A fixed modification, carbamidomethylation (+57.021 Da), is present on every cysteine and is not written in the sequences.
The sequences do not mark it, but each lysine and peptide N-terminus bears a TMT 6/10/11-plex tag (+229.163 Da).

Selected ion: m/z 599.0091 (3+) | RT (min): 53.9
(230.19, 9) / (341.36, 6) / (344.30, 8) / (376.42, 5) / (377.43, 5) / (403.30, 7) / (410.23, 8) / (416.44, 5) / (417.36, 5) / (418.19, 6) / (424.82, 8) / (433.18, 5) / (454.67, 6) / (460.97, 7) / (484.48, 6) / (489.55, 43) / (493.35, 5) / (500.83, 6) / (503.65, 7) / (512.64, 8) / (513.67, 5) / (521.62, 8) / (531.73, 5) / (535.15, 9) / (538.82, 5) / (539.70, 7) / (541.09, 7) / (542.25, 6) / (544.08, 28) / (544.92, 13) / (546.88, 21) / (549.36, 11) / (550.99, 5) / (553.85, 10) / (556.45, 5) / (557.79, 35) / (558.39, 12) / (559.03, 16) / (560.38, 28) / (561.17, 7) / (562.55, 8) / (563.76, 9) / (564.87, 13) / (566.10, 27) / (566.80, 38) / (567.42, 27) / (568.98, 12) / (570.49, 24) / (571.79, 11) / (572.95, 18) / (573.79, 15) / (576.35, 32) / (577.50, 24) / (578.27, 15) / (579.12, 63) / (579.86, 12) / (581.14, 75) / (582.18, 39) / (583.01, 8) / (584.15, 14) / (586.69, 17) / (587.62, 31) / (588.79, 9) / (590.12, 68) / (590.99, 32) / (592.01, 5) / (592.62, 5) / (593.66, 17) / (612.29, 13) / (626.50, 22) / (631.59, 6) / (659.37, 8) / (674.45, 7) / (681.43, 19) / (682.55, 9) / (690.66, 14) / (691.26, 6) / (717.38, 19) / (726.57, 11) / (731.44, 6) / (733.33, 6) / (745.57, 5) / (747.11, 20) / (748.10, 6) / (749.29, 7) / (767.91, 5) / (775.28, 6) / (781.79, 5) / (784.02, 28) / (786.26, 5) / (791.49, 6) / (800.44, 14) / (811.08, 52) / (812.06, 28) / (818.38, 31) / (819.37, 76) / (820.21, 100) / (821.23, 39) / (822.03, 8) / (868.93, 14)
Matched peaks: 681.43 y5 | 341.36 y5(2+) | 818.38 y6 | 726.57 y9(2+) | 344.30 b1 | 424.82 b3(2+) | 489.55 b4(2+) | 557.79 b5(2+) | 626.50 b6(2+) | 690.66 b7(2+) | 747.11 b8(2+) | 811.08 b9(2+) | 682.55 y5+i
Match: NFKEHHQLQR, confident, 99%
Mods: only the fixed ones
Formula: C74[13C]8H129N23[15N]2O20
Monoisotopic mass: 1794.0055 Da
Mass error: -0.0 ppm
Bonds covered: 8 of 9
Taxon: Homo sapiens
Measured neutral mass: 1794.005 Da

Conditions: Sample: Homo sapiens. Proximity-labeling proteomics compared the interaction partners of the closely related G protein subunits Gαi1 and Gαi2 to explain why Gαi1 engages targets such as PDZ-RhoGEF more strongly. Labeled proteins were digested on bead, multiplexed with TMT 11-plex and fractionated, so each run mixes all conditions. The proteins had been digested by trypsin. Data were collected with CID fragmentation on Orbitrap Fusion. MS2 resolution: low (0.5 m/z tolerance).